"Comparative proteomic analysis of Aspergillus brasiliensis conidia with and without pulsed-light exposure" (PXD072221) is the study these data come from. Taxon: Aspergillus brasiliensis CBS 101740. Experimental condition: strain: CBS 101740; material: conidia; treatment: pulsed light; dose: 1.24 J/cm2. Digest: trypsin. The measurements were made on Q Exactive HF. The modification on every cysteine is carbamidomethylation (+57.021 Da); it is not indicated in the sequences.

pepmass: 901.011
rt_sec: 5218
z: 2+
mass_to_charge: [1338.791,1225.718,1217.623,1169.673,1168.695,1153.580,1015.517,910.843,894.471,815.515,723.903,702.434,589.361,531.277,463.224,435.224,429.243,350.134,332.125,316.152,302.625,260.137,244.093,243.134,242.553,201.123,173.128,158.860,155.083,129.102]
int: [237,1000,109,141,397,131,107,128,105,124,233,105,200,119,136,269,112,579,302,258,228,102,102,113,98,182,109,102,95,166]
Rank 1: FSDLLGPQQLISLLEK 90%
Formula: C83H137N19O25 | Calculated mass: 1800.0033 Da | Explained intensity: 70% | Cleavages seen: 7 of 15
Peaks accounted for: {"129.102": "y1-H2O", "155.083": "int(GP)", "173.128": "int(IS-CO)", "201.123": "int(IS)", "243.134": "int(LE)", "316.152": "int(SDL)", "332.125": "b3-H2O", "350.134": "b3", "435.224": "a4", "463.224": "b4", "589.361": "y5", "702.434": "y6", "815.515": "y7", "1168.695": "y10", "1225.718": "y11", "1338.791": "y12"}